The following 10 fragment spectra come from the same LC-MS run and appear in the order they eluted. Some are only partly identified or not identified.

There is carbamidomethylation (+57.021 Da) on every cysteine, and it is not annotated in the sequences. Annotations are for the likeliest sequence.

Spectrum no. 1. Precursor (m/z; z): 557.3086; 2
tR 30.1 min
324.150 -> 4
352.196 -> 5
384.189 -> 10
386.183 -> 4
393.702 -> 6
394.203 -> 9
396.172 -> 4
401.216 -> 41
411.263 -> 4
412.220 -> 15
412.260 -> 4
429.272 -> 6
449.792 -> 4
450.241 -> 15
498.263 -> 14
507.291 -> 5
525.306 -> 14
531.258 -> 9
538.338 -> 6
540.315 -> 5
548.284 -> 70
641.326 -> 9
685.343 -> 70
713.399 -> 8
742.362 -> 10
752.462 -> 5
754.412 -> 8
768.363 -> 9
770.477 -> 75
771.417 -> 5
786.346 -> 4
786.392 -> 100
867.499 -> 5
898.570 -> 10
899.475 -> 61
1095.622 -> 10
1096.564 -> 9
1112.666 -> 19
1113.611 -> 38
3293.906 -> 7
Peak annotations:
401.22 y3 +PER
548.28 y4 +F
685.34 y5 +H
786.39 y6 +T
393.70 y6++
899.48 y7 +I
450.24 y7++
429.27 b4
713.40 b6 +HF
384.19 y3-NH3
531.26 y4-NH3
411.26 b4-H2O
1113.61 p
352.20 internal ITH
386.18 internal THF
Top candidate: TLITHFPER
Match probability: 99%
Looks chimeric with: DVKPSNILVK (2+, m/z 556.84): b6 641.33, b7 754.41, y7 770.48, b8 867.50, y8 898.57

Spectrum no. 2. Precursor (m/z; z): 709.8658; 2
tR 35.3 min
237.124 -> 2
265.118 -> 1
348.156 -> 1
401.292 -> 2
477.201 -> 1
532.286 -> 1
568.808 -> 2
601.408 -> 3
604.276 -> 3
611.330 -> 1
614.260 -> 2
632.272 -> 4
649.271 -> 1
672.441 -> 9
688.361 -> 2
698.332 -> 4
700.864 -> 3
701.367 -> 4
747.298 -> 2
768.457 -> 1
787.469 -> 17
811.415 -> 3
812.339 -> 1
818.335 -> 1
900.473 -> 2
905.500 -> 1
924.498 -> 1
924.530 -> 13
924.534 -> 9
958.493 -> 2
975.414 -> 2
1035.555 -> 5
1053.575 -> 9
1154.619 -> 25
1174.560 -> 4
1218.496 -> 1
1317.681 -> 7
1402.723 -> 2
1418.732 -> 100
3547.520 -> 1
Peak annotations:
401.29 y3 +IIR
601.41 y5 +SL
672.44 y6 +A
787.47 y7 +D
924.53 y8 +H
1053.58 y9 +E
1154.62 y10 +T
1317.68 y11 +Y
265.12 b2 +TY
632.27 b5 +TEH
747.30 b6 +D
818.34 b7 +A
1035.56 y9-H2O
568.81 y10-H2O++
348.16 b3-H2O
477.20 b4-H2O
614.26 b5-H2O
237.12 a2
604.28 a5
700.86 p-H2O++
701.37 p-NH3++
1418.73 p
Top candidate: TYTEHDASLIIR
Match probability: 99%

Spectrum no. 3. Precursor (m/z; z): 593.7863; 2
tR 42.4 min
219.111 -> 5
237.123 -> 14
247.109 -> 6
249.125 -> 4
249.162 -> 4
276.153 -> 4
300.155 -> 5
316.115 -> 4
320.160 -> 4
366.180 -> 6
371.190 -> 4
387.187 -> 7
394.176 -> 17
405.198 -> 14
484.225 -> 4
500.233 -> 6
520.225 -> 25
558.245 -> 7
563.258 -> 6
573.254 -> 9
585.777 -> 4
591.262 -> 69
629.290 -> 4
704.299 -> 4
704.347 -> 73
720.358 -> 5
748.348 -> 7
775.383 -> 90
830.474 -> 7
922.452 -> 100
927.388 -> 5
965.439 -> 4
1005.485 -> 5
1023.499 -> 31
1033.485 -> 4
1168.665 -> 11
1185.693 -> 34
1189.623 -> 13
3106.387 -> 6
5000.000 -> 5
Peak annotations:
276.15 y2 +EK
405.20 y3 +E
520.23 y4 +D
591.26 y5 +A
704.35 y6 +I
775.38 y7 +A
922.45 y8 +F
1023.50 y9 +T
387.19 y3-H2O
573.25 y5-H2O
1005.49 y9-H2O
247.11 b2-H2O
394.18 b3-H2O
237.12 a2
219.11 internal FA
249.13 internal TF
300.16 internal IAD
316.12 internal ADE
320.16 internal TFA
371.19 internal AIAD
Top candidate: YTFAIADEEK
Match probability: 99%

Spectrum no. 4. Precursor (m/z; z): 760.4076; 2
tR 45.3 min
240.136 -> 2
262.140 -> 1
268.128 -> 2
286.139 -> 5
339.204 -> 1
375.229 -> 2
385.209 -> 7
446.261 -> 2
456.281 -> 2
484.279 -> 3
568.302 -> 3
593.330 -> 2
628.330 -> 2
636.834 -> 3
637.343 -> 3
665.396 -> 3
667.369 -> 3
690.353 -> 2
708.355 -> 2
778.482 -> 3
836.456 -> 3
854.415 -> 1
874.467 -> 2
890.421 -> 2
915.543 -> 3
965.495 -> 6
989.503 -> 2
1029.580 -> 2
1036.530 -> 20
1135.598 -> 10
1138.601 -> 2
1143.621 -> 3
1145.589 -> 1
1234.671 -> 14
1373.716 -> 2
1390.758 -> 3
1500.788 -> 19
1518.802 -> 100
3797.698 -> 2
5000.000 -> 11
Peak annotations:
262.14 y2 +DK
375.23 y3 +L
446.26 y4 +A
593.33 y5 +F
708.36 y6 +D
836.46 y7 +K
965.50 y8 +E
1036.53 y9 +A
1135.60 y10 +V
568.30 y10++
1234.67 y11 +V
667.37 y12++ +V
1390.76 y13 +G
286.14 b3 +EGV
385.21 b4 +V
484.28 b5 +V
1145.59 b11
690.35 y6-H2O
268.13 b3-H2O
456.28 a5
Top candidate: EGVVVAEKDFALDK
Match probability: 99%

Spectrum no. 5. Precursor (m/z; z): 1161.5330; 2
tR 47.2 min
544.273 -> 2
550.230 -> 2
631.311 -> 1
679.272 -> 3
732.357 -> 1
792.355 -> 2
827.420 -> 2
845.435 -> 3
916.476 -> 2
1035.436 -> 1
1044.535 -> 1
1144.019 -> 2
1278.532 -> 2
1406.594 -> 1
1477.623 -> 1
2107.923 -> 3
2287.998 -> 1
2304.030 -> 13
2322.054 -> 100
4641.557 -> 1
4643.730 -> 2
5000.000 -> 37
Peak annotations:
550.23 y4
679.27 y5 +E
792.36 y6 +L
1035.44 y8 +EN
1278.53 y10 +EN
1406.59 y11 +Q
1477.62 y12 +A
2107.92 y18
544.27 b5
631.31 b6 +S
732.36 b7 +T
845.44 b8 +L
916.48 b9 +A
1044.54 b10 +Q
827.42 b8-H2O
2322.05 p
Top candidate: LTSNQSTLAQENENLEEDMR
Match probability: 90%

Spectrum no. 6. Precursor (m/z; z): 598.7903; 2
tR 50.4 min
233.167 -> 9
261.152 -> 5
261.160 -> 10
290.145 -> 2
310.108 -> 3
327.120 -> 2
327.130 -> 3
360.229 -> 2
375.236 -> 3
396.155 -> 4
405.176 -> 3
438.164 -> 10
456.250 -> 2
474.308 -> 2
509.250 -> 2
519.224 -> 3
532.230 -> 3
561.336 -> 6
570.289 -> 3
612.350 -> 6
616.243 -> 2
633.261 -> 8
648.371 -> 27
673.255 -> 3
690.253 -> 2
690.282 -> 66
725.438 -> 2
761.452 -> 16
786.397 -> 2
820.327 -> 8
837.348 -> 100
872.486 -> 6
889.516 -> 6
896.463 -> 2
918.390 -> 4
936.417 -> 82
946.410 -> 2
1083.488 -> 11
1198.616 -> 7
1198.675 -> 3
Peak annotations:
290.15 y2 +DR
405.18 y3 +D
519.22 y4 +N
633.26 y5 +N
690.28 y6 +G
837.35 y7 +F
936.42 y8 +V
1083.49 y9 +F
261.16 b2 +LF
360.23 b3 +V
673.26 y6-NH3
820.33 y7-NH3
233.17 a2
Top candidate: LFVFGNNDDR
Match probability: 99%

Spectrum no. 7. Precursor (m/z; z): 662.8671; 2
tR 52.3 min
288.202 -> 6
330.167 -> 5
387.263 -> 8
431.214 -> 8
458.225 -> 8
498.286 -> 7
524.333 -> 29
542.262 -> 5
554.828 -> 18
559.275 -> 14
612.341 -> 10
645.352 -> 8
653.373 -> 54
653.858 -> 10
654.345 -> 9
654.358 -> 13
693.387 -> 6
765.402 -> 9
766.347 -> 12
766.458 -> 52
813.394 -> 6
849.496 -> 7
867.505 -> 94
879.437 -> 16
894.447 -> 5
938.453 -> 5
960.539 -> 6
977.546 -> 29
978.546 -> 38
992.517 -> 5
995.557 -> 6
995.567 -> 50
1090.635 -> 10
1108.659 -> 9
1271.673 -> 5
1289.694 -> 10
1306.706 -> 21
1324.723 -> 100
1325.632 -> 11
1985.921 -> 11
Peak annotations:
288.20 y2 +LR
524.33 y4 +HV
653.37 y5 +E
766.46 y6 +L
867.51 y7 +T
995.57 y8 +Q
498.29 y8++
1108.66 y9 +I
554.83 y9++
612.34 y10++ +D
330.17 b3 +TDI
458.23 b4 +Q
559.28 b5 +T
938.45 b8 +LEH
849.50 y7-H2O
977.55 y8-H2O
978.55 y8-NH3
1090.64 y9-H2O
653.86 p-H2O++
1324.72 p
654.36 p-H2O++ iso1
Top candidate: TDIQTLEHVLR
Match probability: 99%

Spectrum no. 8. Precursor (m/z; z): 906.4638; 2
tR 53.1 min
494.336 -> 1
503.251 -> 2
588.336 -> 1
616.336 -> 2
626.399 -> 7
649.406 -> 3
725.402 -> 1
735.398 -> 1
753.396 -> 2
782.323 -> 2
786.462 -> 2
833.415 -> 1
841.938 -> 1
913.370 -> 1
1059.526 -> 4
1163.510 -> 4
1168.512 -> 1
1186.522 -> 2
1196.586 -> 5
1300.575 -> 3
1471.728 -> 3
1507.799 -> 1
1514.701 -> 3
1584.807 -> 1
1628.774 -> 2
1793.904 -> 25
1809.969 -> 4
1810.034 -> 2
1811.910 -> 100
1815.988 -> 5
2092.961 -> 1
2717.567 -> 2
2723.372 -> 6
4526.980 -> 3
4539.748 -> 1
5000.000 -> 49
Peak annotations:
782.32 y6
913.37 y7 +M
1163.51 y9 +HL
1300.58 y10 +H
1514.70 y12 +TI
649.41 b6
786.46 b7 +H
494.34 b5-H2O
1811.91 p
Top candidate: ALITIHHLMCFGNER
Match probability: 90%

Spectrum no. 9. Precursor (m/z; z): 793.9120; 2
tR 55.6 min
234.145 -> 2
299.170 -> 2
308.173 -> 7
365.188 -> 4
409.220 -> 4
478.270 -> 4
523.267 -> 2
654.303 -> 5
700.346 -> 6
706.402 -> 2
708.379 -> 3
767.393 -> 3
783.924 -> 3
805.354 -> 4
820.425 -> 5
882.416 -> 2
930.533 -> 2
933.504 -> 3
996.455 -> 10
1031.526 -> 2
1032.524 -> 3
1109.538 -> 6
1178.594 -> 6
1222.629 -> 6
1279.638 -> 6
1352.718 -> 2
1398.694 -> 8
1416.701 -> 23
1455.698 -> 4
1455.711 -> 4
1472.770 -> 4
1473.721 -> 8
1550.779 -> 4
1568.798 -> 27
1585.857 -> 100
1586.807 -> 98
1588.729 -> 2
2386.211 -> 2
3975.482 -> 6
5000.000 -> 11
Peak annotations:
234.15 y2 +SK
365.19 y3 +M
478.27 y4 +L
820.43 y7 +DNI
933.50 y8 +L
1178.59 y11 +GGM
1279.64 y12 +T
1416.70 y13 +H
1473.72 y14 +G
308.17 b3 +IGH
409.22 b4 +T
523.27 b6 +GG
654.30 b7 +M
767.39 b8 +L
882.42 b9 +D
996.46 b10 +N
1109.54 b11 +I
1222.63 b12 +L
1398.69 y13-H2O
700.35 y13-NH3++
1455.71 y14-H2O
1586.81 p
Top candidate: IGHTGGMLDNILMSK
Match probability: 99%

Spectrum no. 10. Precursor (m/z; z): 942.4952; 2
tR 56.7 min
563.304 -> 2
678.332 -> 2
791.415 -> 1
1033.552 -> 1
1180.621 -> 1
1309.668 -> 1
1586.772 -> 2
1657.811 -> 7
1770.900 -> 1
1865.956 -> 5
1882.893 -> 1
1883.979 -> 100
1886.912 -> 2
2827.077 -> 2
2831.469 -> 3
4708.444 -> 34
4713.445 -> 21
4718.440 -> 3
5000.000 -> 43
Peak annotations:
563.30 y5
678.33 y6 +D
791.42 y7 +L
1033.55 y9 +NK
1180.62 y10 +F
1309.67 y11 +E
1586.77 y13 +NY
1657.81 y14 +A
1770.90 y15 +I
1883.98 p
Top candidate: LIANYEFNKLDLESSK
Match probability: 60%
Alternatives: LIANYEFNKLDIESSK (confidence 30%)
I/L variants: identical fragment masses.

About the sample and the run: The sample was prepared from Adineta vaga. Conditions of this sample: material: whole animal soluble protein extract. Digestion: trypsin. The instrument was timsTOF Pro.